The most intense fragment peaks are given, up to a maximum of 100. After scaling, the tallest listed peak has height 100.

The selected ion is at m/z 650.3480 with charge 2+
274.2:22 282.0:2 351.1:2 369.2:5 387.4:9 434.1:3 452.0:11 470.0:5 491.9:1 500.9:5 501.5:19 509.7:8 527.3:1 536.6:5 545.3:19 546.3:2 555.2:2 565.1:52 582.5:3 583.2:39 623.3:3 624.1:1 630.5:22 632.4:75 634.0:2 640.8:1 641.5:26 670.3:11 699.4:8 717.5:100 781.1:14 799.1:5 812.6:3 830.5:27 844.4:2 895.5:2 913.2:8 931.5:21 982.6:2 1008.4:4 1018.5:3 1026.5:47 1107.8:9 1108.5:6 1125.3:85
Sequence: [Gln->pyro-Glu]-QVASTLSENLVR, high, 99%
Modified residues: cyclisation to pyroglutamate on the N-terminus | Theoretical neutral mass: 1298.6830 Da | Error: -1.2 ppm | Bond coverage: 10 of 11 | From protein: Aciniform spidroin 1A variant 1 (AcSp1A1, A0A8X6WHC4) | Organism: Trichonephila clavipes | Neutral mass: 1298.681 Da
Assignments:
* 274.2 = y2 +VR
* 387.4 = y3 +L
* 501.5 = y4 +N
* 630.5 = y5 +E
* 717.5 = y6 +S
* 830.5 = y7 +L
* 931.5 = y8 +T
* 1018.5 = y9 +S
* 509.7 = y9++
* 545.3 = y10++ +A
* 369.2 = b4
* 470.0 = b5 +T
* 583.2 = b6 +L
* 670.3 = b7 +S
* 799.1 = b8 +E
* 913.2 = b9 +N
* 1026.5 = b10 +L
* 1125.3 = b11 +V
* 699.4 = y6-H2O
* 812.6 = y7-H2O
* 500.9 = y9-H2O++
* 351.1 = b4-H2O
* 452.0 = b5-H2O
* 781.1 = b8-H2O
* 895.5 = b9-H2O
* 1008.4 = b10-H2O
* 1108.5 = b11-NH3
* 555.2 = a6
* 641.5 = precursor-H2O++

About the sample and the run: Taxon: Trichonephila clavipes. Protease for the digest: trypsin. The data come from LTQ Orbitrap. MS2 resolution: low (0.5 m/z tolerance).